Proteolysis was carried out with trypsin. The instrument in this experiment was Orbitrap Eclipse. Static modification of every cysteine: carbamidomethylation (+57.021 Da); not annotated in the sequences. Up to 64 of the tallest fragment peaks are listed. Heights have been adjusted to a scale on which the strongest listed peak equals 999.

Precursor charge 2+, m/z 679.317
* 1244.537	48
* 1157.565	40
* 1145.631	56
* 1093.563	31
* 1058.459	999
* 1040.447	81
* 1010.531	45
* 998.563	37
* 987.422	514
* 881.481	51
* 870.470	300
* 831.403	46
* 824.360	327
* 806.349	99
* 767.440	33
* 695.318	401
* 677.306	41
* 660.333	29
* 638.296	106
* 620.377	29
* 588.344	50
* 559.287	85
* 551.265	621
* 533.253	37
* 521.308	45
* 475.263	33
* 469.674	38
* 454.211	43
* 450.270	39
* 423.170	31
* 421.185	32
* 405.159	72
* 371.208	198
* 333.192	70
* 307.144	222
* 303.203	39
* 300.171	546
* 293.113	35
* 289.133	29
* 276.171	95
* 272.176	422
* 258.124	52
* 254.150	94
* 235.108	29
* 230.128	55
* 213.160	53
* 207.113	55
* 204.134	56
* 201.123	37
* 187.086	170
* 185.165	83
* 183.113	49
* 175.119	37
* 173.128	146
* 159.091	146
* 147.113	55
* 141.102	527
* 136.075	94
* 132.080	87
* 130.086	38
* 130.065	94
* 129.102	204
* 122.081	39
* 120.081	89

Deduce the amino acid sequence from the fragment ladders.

With m/z 679.317 and charge 2+, the precursor has a neutral mass of 1356.619 Da.

Beginning at water plus a proton (19.018), read the y ions from the C-terminus:
y1 147.113: +128.095 = K
y2 307.144: +160.031 = C(+57.02)
y3 454.211: +147.067 = F
y4 551.265: +97.054 = P
y5 638.296: +87.031 = S
y6 695.318: +57.022 = G
y7 824.360: +129.042 = E
y8 987.422: +163.062 = Y
y9 1058.459: +71.037 = A
y10 1244.537: +186.078 = W
Gap from the last y ion to MH+: 113.09 = L/I

With a proton (1.007) as the starting point, the b ladder from the N-terminus reads:
b2 300.171: +299.164 = tentatively L/I + W, order unknown
b3 371.208: +71.037 = A

The matching sequence is LWAYEGSPFCK, which has a calculated mass of 1356.617 Da. Caveat: nothing in these steps tells L from I.

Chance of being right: 0.99
Peak annotations:
ion	m/z
immonium F	120.081
y1-H2O	129.102
y1-NH3	130.086
immonium Y	136.075
y1	147.113
immonium W	159.091
internal AY-CO	207.113
internal WA-CO	230.128
internal AY	235.108
internal WA	258.124
a2	272.176
y2-H2O	289.133
internal YE	293.113
b2	300.171
y2	307.144
b3	371.208
internal PFC	405.159
internal WAY	421.185
y3	454.211
y4-H2O	533.253
y4	551.265
y5	638.296
y6-H2O	677.306
y6	695.318
y7-H2O	806.349
y7	824.360
y8	987.422
y9-H2O	1040.447
y9	1058.459
y10	1244.537